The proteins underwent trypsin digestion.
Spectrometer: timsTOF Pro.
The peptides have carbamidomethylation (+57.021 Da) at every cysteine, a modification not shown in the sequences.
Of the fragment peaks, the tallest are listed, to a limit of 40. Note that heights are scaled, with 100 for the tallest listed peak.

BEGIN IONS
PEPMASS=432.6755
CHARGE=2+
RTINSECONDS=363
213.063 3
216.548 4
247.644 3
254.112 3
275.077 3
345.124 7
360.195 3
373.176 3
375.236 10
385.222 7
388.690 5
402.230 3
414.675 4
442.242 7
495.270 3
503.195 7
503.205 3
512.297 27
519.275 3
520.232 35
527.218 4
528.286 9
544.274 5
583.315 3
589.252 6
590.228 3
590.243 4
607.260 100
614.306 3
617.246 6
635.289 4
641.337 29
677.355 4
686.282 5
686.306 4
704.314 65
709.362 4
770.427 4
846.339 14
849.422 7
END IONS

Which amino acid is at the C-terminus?
R (arginine).

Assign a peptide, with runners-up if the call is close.
CPSCNAR
How sure: very strong
Could also be: none in contention

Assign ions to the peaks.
{"345.124": "b3", "360.195": "y3", "503.205": "y4-NH3", "520.232": "y4", "589.252": "y5-H2O", "590.228": "y5-NH3", "607.260": "y5", "686.306": "y6-H2O", "704.314": "y6"}

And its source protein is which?
Uncharacterized protein (CCNA_03604, A0A0H3CDT3), residues 81 to 87.